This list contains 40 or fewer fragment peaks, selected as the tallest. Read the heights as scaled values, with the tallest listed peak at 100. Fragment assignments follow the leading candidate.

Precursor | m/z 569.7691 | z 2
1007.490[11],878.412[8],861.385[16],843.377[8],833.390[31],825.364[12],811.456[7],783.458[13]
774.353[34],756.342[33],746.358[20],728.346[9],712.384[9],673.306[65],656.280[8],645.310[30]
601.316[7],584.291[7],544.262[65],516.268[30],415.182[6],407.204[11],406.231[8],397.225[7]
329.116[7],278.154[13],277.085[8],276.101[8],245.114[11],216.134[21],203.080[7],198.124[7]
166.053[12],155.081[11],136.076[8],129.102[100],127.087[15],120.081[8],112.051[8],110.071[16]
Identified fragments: 110.071 -> imm H | 136.076 -> imm Y | 278.154 -> y(2) | 407.204 -> b(3) | 516.268 -> a(4) | 544.262 -> b(4) | 645.310 -> a(5) | 656.280 -> b(5)-NH3 | 673.306 -> b(5) | 746.358 -> a(6) | 756.342 -> b(6)-H2O | 774.353 -> b(6) | 833.390 -> a(7) | 843.377 -> b(7)-H2O | 861.385 -> b(7)
Possible sequences:
1. RSYHETSKM	0.99
Modified residues: none
Chemical formula: C47H75N15O16S
Backbone bonds with an ion: 5 of 8
Observed mass: 1137.524 Da

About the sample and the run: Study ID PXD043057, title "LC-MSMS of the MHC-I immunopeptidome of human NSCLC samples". Species: Homo sapiens. The sample: material: lung tumor tissue; clinical group: non-small cell lung carcinoma; extract: MHC class I immunoprecipitation (W6/32), eluted peptides. Digestion protocol: none (no protease). Measured on orbitrap.